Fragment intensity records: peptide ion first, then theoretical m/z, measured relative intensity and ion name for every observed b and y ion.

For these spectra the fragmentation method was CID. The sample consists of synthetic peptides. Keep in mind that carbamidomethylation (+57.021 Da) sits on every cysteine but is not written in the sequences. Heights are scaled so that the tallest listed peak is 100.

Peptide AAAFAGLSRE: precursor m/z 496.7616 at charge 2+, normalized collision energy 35
143.08: 2 "b2"
148.06: 5 "y1"
214.12: 13 "b3"
304.16: 22 "y2"
316.67: 6 "y6++"
361.19: 27 "b4"
390.21: 6 "y7++"
391.19: 40 "y3"
423.24: 43 "b9++"
425.72: 33 "y8++"
432.22: 60 "b5"
461.24: 21 "y9++"
489.25: 7 "b6"
504.28: 16 "y4"
561.30: 100 "y5"
602.33: 31 "b7"
632.34: 70 "y6"
689.36: 14 "b8"
779.40: 24 "y7"
845.46: 49 "b9"
850.44: 17 "y8"

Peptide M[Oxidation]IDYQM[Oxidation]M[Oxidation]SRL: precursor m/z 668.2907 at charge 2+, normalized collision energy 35
261.13: 13 "b2"
288.20: 6 "y2"
375.24: 10 "y3"
376.15: 23 "b3"
399.19: 1 "y6++"
480.72: 3 "y7++"
522.27: 15 "y4"
538.23: 9 "y8++"
539.22: 23 "b4"
594.77: 8 "y9++"
602.74: 100 "b9++"
797.36: 29 "y6"
814.31: 8 "b6"
960.43: 33 "y7"
961.35: 29 "b7"
1048.38: 5 "b8"
1075.45: 77 "y8"
1188.54: 3 "y9"

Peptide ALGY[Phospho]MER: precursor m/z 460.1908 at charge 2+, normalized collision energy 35
175.12: 2 "y1"
185.13: 16 "b2"
242.15: 2 "b3"
304.16: 2 "y2"
368.13: 9 "y5++"
424.67: 13 "y6++"
435.20: 6 "y3"
485.18: 3 "b4"
616.22: 1 "b5"
678.23: 4 "y4"
735.25: 100 "y5"
745.26: 2 "b6"

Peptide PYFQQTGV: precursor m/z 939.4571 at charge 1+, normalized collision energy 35
276.16: 6 "y3"
404.21: 21 "y4"
408.19: 14 "b3"
532.27: 9 "y5"
536.25: 58 "b4"
664.31: 100 "b5"
679.34: 26 "y6"
765.36: 60 "b6"
822.38: 38 "b7"
842.40: 4 "y7"

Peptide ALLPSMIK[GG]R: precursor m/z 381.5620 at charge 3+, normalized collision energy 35
185.13: 15 "b2"
265.67: 2 "y3++"
298.21: 8 "b3"
417.26: 3 "y2"
423.24: 42 "y6++"
479.78: 100 "y7++"
530.34: 2 "y3"
536.32: 1 "y8++"
613.34: 2 "b6"

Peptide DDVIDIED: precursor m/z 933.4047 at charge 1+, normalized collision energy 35
330.13: 8 "b3"
376.17: 2 "y3"
443.21: 11 "b4"
491.20: 6 "y4"
558.24: 35 "b5"
604.28: 7 "y5"
671.32: 93 "b6"
703.35: 5 "y6"
800.37: 100 "b7"
818.38: 6 "y7"

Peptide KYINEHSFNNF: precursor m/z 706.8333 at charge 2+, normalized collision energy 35
280.13: 11 "y2"
292.17: 5 "b2"
324.67: 2 "b5++"
393.20: 5 "b6++"
394.17: 9 "y3"
405.25: 16 "b3"
447.69: 2 "y7++"
504.71: 5 "y8++"
510.25: 9 "b8++"
519.29: 7 "b4"
541.24: 64 "y4"
561.25: 20 "y9++"
567.27: 27 "b9++"
624.29: 100 "b10++"
628.27: 9 "y5"
642.79: 18 "y10++"
648.34: 18 "b5"
765.33: 25 "y6"
785.39: 34 "b6"
872.43: 18 "b7"
894.37: 7 "y7"
1008.42: 20 "y8"
1019.49: 18 "b8"
1121.50: 11 "y9"
1133.54: 16 "b9"
1284.56: 20 "y10"

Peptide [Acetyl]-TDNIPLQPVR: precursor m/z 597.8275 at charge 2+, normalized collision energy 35
175.12: 2 "y1"
355.22: 4 "y6++"
371.24: 28 "y3"
373.14: 13 "b3"
411.76: 1 "y7++"
468.78: 3 "y8++"
486.22: 58 "b4"
499.30: 4 "y4"
526.30: 6 "y9++"
583.27: 14 "b5"
612.38: 2 "y5"
696.36: 4 "b6"
709.44: 100 "y6"
822.52: 3 "y7"
824.41: 11 "b7"
1020.54: 4 "b9"

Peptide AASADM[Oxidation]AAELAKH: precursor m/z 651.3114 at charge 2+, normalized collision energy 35
230.11: 2 "b3"
284.17: 9 "y2"
355.21: 9 "y3"
416.18: 7 "b5"
443.73: 6 "y8++"
468.29: 16 "y4"
501.24: 10 "y9++"
536.76: 22 "y10++"
563.21: 7 "b6"
573.78: 5 "b12++"
580.27: 100 "y11++"
597.34: 17 "y5"
615.79: 12 "y12++"
634.25: 21 "b7"
668.37: 14 "y6"
705.29: 4 "b8"
739.41: 14 "y7"
834.33: 11 "b9"
886.45: 23 "y8"
947.41: 13 "b10"
1001.47: 21 "y9"
1018.45: 22 "b11"
1072.51: 6 "y10"
1146.55: 26 "b12"
1159.54: 5 "y11"

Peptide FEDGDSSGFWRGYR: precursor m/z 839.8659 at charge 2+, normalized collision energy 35
395.20: 5 "y3"
558.27: 100 "y9++"
564.19: 2 "b5"
615.79: 1 "y10++"
644.30: 87 "y11++"
701.81: 27 "y12++"
737.38: 1 "y5"
766.33: 1 "y13++"
941.47: 2 "y7"
942.35: 2 "b9"
1115.54: 2 "y9"
1284.53: 2 "b11"
1504.61: 3 "b13"